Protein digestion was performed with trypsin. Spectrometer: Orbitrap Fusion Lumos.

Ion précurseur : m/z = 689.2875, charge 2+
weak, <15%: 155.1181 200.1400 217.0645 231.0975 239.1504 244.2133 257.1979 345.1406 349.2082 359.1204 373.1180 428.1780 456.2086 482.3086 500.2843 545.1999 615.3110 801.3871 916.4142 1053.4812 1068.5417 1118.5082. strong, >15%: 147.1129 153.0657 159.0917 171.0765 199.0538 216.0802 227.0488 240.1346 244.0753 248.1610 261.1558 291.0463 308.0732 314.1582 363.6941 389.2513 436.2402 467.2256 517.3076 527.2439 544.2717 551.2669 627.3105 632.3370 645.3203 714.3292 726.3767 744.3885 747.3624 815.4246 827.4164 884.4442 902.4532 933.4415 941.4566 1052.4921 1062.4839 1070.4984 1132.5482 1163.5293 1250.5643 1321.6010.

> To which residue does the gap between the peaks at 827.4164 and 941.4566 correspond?
Observed 114.0402, residue mass 114.0429, matched to asparagine (N).

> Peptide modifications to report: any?
Affirmative: carbamidomethylation on C1 and oxidation on M2.

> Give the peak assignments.
y1 = 147.11; b2-CH4SO = 244.08; y2 = 248.16; b2 = 308.07; y3 = 349.21; b3-CH4SO = 373.12; y4 = 436.24; y9-NH3++ = 527.24; y5 = 551.27; y6 = 714.33; y7 = 827.42; y8 = 941.46; y9-H2O = 1052.49; y9-NH3 = 1053.48; y9 = 1070.50

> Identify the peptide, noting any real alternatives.
C[Carbamidomethyl]M[Oxidation]ENLYDSTTK
How sure: 99%

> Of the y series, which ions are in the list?
y1, y2, y3, y4, y5, y6, y7, y8 and y9.

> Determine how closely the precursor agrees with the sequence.
m/z calculated: 689.2867. Resulting error: +1.2 ppm.